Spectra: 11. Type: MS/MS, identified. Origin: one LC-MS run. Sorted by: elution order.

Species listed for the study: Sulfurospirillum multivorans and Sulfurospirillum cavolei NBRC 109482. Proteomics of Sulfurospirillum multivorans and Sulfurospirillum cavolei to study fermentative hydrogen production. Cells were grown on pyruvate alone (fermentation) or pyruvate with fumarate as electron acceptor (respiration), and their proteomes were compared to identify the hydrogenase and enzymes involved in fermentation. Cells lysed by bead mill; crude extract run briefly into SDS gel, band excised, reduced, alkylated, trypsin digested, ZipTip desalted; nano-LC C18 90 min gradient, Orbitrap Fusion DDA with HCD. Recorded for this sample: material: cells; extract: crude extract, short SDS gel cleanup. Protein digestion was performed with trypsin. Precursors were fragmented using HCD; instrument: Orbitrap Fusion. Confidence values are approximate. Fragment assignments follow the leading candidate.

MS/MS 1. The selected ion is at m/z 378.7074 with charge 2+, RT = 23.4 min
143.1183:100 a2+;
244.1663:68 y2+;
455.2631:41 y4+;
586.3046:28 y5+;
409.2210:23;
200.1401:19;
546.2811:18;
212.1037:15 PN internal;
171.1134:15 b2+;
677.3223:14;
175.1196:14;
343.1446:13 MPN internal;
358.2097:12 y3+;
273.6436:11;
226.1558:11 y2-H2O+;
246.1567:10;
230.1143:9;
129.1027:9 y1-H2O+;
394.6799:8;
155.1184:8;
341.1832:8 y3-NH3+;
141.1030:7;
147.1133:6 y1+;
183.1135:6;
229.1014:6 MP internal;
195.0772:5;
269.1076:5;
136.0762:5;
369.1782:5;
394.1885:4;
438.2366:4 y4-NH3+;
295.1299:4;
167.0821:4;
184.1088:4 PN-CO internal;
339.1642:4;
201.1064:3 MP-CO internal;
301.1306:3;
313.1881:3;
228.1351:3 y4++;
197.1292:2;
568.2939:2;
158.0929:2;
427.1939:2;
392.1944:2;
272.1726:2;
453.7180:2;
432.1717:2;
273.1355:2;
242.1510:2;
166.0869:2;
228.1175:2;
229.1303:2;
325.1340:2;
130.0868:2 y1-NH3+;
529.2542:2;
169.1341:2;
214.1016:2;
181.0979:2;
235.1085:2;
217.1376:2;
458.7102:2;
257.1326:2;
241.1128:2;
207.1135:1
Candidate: GIMPNPK (prob. 0.99)

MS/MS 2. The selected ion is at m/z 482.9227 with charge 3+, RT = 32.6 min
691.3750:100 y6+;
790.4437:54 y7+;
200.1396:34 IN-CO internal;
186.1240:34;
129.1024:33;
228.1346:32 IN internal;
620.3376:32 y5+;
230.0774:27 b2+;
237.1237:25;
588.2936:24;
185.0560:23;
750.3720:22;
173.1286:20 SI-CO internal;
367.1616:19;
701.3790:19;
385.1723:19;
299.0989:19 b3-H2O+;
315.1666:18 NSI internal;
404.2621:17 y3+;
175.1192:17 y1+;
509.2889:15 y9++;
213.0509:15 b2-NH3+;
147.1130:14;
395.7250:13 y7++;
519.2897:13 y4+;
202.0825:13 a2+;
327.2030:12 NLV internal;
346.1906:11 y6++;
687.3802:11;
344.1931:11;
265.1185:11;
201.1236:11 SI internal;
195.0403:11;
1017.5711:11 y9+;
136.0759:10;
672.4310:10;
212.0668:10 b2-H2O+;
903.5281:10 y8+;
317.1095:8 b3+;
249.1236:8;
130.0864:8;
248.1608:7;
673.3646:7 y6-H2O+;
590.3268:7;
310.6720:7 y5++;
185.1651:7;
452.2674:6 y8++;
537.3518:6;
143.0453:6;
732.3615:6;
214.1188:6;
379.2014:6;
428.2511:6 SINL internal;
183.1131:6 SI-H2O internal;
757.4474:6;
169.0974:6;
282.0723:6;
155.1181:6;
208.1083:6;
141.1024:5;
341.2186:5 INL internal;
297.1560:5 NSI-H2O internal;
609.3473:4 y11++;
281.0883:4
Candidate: DNSINLVATDTKR (prob. 0.99)

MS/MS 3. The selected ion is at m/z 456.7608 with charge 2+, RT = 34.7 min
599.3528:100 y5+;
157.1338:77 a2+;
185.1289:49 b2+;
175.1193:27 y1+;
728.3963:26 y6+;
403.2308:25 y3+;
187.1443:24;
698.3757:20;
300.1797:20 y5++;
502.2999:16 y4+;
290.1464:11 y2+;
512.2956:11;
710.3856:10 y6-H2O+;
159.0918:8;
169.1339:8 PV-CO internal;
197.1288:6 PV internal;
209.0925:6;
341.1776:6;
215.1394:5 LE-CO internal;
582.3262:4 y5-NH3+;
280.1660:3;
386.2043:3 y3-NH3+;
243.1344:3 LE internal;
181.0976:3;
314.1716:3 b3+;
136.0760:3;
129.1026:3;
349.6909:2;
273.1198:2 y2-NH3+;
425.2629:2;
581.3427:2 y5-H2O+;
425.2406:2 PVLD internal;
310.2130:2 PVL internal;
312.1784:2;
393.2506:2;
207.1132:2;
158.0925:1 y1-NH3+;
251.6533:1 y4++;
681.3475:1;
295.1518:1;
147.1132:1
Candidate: ALEPVLDR (prob. 0.99)

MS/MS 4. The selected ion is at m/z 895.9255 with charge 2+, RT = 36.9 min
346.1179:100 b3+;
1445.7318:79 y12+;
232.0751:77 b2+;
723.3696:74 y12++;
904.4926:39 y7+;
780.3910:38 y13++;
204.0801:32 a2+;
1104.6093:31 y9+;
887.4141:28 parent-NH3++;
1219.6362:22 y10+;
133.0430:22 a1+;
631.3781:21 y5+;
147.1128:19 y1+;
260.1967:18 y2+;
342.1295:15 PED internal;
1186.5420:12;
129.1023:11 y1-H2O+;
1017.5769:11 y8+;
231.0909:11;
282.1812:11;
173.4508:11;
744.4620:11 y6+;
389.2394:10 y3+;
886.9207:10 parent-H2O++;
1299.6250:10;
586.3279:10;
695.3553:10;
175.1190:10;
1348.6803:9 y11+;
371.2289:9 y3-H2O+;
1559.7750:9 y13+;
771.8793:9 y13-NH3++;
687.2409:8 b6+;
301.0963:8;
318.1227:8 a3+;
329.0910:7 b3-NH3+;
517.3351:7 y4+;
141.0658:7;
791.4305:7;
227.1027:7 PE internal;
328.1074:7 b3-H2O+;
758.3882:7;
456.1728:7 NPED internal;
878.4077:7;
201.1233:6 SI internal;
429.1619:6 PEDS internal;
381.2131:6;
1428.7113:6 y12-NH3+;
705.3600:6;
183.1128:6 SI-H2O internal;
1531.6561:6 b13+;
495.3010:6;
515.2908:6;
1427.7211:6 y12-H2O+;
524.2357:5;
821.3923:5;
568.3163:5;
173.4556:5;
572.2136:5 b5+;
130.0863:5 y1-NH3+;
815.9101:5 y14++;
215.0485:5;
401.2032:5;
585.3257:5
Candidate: C(+57.02)ANPEDSIC(+57.02)INKEIK (prob. 0.99)

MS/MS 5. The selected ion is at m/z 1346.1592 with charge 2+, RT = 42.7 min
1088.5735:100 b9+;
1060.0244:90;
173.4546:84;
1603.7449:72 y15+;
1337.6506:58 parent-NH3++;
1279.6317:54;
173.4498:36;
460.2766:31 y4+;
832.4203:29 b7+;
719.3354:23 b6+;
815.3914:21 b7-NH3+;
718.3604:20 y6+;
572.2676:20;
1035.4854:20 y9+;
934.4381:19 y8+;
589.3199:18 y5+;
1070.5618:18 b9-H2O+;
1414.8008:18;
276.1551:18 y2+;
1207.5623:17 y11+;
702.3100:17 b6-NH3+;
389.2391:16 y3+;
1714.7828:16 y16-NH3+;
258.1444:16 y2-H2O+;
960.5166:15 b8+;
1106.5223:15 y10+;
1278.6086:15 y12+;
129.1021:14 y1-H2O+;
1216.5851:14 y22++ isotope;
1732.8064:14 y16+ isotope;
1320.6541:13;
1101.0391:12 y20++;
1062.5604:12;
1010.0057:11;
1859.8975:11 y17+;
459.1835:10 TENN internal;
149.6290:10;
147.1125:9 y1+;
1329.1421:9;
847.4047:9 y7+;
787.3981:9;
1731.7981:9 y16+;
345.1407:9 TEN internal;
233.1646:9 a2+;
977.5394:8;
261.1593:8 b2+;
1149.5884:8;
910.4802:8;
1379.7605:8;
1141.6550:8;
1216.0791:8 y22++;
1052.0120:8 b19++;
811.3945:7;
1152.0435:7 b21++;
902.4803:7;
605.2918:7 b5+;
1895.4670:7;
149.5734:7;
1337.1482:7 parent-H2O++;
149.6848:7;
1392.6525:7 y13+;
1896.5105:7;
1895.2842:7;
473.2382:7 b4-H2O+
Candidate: FITENNIKQPNNATATSEEEAIEK (prob. 0.99)

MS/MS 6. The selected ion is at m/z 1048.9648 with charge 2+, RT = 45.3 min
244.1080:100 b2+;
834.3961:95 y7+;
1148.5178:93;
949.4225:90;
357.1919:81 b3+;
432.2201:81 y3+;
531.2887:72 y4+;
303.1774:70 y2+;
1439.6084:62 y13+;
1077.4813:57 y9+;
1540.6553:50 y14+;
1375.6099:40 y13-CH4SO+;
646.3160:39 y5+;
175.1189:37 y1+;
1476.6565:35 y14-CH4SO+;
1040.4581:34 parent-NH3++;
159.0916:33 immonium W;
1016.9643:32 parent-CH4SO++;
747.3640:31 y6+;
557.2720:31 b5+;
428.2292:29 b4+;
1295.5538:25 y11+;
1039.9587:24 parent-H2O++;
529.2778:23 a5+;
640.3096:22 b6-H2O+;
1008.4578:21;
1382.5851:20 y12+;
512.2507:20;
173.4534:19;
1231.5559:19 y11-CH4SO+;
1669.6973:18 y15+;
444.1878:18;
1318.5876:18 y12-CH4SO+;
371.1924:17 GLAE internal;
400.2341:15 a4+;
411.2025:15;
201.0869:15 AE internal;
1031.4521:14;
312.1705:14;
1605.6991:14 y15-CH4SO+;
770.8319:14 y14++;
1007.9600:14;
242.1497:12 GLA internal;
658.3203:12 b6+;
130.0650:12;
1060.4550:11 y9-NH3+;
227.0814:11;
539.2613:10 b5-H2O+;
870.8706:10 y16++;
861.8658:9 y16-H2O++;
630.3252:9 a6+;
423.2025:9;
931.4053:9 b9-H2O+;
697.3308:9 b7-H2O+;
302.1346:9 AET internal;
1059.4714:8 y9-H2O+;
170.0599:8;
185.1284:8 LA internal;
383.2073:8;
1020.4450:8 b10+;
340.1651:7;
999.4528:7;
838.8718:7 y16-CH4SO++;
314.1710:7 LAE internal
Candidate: WGLAETGSM(+15.99)AQDSTDVEQR (prob. 0.99)

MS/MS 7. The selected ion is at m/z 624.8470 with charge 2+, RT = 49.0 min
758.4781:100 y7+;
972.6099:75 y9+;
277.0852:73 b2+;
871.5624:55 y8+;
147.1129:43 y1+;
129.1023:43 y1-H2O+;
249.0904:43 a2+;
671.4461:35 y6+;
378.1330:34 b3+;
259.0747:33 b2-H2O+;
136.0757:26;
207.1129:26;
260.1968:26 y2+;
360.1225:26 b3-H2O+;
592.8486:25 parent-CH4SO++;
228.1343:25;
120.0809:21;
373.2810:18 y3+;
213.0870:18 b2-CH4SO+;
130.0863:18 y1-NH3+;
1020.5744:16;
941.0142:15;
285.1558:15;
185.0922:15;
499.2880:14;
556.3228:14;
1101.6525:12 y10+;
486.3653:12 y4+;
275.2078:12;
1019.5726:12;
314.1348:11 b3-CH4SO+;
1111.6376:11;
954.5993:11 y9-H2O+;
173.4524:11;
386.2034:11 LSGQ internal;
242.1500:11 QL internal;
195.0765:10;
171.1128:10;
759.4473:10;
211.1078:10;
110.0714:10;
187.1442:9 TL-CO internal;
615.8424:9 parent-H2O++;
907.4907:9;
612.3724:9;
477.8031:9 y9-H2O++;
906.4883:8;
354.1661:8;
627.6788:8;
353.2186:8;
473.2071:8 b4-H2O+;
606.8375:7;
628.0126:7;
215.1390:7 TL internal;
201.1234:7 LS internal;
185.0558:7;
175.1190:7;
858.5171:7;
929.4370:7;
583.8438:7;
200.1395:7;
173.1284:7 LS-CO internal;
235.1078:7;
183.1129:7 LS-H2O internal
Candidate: M(+15.99)ETLSGQLLLK (prob. 0.99)

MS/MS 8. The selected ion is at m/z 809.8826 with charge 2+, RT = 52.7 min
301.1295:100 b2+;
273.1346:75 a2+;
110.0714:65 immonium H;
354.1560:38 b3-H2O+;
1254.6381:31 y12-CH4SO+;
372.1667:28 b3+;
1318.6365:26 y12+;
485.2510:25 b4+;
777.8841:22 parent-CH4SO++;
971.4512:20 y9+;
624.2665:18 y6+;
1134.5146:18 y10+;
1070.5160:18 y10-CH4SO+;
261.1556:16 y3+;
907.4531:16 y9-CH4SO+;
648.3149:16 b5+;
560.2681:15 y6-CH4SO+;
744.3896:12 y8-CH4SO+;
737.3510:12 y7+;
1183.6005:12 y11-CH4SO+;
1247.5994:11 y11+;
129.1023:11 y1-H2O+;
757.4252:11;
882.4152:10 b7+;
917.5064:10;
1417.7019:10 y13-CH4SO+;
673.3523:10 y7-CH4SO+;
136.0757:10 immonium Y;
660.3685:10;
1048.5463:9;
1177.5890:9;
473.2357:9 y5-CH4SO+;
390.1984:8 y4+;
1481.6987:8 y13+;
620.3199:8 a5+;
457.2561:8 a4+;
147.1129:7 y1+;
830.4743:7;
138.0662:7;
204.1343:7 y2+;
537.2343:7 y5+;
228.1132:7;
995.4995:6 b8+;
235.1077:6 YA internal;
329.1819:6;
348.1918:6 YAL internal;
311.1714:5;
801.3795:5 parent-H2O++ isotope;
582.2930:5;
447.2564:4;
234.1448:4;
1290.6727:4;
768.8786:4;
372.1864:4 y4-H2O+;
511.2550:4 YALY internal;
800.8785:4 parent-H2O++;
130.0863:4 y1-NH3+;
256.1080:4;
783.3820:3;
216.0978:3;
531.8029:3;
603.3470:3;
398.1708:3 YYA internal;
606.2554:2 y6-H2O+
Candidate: HYALYYALSM(+15.99)EGGK (prob. 0.99)
Likely also present: LSQLEMSGIGGVNVSK (2+), giving y2+ 234.14, b3+ 329.18, y4+ 447.26, y6+ 603.35, y7+ 660.37, y9+ 830.47, y10+ 917.51, y11+ 1048.55, y12+ 1177.59, y13+ 1290.67

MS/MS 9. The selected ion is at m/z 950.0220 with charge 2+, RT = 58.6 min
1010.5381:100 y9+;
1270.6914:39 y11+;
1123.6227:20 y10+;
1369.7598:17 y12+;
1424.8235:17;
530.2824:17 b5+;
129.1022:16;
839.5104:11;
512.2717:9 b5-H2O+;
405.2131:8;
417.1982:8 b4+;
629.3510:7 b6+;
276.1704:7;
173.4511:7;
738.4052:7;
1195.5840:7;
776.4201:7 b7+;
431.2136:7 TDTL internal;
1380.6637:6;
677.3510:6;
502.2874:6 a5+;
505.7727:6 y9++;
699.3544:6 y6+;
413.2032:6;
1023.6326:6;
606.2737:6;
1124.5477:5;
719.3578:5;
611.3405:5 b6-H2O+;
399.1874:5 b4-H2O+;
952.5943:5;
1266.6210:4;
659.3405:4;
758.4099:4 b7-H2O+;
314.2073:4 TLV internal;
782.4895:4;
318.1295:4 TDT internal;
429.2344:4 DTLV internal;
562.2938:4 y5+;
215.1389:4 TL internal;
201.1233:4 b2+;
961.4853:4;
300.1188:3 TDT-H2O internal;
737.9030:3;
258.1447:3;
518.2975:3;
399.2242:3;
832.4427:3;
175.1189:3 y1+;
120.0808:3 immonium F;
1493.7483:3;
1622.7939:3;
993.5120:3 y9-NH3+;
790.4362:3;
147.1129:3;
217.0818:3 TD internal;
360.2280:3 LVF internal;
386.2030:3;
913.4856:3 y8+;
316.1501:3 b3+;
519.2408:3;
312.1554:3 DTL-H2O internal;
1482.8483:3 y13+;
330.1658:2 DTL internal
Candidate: VTDTLVFIPTLHSSNVR (prob. 0.99)

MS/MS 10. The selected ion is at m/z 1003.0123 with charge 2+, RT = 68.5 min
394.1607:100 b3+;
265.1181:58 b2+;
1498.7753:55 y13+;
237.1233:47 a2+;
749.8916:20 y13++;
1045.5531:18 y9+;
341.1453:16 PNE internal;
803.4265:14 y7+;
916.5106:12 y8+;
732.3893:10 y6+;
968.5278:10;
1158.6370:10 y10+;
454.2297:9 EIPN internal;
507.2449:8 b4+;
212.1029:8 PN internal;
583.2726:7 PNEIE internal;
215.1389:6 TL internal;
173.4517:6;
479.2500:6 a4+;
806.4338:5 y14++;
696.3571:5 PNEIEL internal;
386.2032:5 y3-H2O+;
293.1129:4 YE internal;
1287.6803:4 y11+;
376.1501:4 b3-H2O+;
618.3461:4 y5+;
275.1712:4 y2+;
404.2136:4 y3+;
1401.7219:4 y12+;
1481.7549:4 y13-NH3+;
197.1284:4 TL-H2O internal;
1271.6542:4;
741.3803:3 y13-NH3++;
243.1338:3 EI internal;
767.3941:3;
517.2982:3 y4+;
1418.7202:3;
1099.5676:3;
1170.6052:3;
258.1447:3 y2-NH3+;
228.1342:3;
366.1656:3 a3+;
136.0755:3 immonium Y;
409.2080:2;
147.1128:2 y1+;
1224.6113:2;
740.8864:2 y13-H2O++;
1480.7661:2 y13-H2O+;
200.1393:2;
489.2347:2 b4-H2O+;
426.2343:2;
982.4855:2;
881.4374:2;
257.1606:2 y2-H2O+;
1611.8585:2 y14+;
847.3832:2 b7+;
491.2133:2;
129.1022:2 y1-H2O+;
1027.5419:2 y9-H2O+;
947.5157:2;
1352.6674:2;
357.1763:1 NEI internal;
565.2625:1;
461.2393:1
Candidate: TYEIPNEIELANTLEQK (prob. 0.99)

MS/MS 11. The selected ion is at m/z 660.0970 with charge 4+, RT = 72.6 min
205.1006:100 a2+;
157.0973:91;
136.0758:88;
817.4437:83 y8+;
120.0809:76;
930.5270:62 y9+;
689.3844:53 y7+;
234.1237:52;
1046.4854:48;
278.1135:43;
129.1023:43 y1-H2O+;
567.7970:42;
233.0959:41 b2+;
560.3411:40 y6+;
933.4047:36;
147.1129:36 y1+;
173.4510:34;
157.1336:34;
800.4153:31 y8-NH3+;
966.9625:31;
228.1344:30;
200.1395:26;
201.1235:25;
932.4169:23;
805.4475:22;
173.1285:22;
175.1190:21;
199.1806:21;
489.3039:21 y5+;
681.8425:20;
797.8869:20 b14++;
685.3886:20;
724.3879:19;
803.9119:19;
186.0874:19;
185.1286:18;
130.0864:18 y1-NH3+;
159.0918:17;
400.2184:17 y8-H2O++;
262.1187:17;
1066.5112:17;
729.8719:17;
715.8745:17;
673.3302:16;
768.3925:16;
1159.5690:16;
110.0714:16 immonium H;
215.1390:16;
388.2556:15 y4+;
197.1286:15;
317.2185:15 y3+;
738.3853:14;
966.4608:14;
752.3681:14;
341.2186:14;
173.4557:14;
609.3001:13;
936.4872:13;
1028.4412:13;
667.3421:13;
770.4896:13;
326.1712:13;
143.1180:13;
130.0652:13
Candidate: TMANIEAHNKEINQLLQEATAAVK (prob. 0.90)